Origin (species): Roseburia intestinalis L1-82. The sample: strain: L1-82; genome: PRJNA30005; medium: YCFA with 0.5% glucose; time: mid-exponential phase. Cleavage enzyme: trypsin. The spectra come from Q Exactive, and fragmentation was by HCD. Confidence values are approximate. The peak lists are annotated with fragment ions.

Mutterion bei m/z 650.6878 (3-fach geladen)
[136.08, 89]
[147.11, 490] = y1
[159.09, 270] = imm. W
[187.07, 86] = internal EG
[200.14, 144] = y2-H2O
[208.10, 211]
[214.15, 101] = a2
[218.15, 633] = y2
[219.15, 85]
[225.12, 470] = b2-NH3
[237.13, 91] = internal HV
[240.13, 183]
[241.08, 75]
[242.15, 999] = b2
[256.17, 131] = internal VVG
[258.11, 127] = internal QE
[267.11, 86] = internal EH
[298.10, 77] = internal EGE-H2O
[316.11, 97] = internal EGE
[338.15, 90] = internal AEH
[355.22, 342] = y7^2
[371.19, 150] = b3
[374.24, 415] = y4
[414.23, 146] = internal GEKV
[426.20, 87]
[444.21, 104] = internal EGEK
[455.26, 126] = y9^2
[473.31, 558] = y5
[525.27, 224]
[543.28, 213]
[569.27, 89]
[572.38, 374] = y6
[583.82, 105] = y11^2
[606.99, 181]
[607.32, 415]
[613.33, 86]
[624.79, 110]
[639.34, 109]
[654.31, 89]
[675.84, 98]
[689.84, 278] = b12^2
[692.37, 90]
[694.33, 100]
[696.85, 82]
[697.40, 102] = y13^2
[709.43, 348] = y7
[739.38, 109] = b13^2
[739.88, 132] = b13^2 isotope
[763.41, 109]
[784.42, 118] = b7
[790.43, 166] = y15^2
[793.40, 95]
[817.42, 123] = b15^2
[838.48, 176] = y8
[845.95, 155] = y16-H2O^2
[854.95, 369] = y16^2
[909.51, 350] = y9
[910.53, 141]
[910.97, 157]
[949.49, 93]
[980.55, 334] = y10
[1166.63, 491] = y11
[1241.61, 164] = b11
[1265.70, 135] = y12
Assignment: LQEGEKVWAAEHVVGVAK (prob. 99%)
PTMs: none
Molecular formula: C88H140N24O26
Theoretical neutral mass: 1949.0371 Da
Error: +2.3 ppm
Source protein: Reverse rubrerythrin-1 (rbr3A, C7GAM0)
Species: Roseburia intestinalis
Measured neutral mass: 1949.042 Da